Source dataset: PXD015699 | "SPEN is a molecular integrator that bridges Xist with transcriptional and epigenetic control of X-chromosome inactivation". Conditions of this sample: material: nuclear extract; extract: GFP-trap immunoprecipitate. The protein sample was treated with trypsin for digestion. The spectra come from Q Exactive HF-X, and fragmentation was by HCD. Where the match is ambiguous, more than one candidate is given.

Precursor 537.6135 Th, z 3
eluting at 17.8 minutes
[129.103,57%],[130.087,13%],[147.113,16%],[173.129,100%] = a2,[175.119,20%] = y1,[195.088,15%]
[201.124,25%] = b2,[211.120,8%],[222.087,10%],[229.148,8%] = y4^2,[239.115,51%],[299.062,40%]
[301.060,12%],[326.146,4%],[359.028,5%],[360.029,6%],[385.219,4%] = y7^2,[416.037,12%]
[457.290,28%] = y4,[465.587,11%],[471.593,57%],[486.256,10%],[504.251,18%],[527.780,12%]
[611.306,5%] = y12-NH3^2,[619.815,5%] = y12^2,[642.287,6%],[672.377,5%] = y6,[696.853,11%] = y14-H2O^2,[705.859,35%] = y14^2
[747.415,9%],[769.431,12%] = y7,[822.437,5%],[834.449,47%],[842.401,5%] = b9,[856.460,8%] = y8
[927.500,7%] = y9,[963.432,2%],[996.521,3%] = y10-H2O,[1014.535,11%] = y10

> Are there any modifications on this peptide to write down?
None to report.

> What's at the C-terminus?
Arginine (R).

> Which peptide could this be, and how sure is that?
TVTASHSASPNTPGKR - very high

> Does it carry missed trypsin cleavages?
The peptide has 1, after K15.

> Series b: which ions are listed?
b2 and b9.

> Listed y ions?
y1, y4, y6, y7, y8, y9, y10, y12 and y14.